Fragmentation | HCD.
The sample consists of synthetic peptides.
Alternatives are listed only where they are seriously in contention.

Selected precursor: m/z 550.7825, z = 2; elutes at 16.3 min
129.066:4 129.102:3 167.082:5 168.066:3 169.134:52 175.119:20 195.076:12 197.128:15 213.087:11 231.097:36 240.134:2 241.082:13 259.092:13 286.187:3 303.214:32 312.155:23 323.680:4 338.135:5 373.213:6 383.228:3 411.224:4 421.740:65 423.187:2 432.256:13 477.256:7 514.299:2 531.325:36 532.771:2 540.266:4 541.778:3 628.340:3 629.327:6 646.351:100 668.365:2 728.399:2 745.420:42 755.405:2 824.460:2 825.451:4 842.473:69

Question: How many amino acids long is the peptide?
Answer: The peptide is 9 residues long.

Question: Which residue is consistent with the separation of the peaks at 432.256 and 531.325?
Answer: The spacing comes out at 99.069. That corresponds to valine (V), residue mass 99.068.

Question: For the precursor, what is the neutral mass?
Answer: 1099.550 Da, found by subtracting 1.00728 from the m/z and multiplying the difference by 2.

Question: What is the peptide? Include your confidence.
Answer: {"EEPVDVEKR": 0.99}

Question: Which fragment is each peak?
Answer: 169.13 int(PV-CO), 175.12 y1, 197.13 int(PV), 231.10 a2, 241.08 b2-H2O, 259.09 b2, 286.19 y2-NH3, 303.21 y2, 312.16 int(PVD), 323.68 y5^2, 338.14 b3-H2O, 373.21 y6^2, 411.22 int(PVDV), 421.74 y7^2, 432.26 y3, 477.26 y8-H2O^2, 514.30 y4-NH3, 531.33 y4, 540.27 int(PVDVE), 541.78 p-H2O^2, 628.34 y5-H2O, 629.33 y5-NH3, 646.35 y5, 668.37 int(PVDVEK), 728.40 y6-NH3, 745.42 y6, 824.46 y7-H2O, 825.45 y7-NH3, 842.47 y7

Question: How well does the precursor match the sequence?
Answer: The theoretical value, m/z 550.7828, yields a relative error of -0.5 ppm.

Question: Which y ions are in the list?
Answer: y1, y2, y3, y4, y5, y6 and y7.

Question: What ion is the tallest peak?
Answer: The ion observed at m/z 646.351 is y5. It represents the last 5 residues (DVEKR), charge 1+.

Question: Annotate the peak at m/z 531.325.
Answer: The signal at m/z 531.325 corresponds to y4, namely the last 4 residues (VEKR), charge 1+.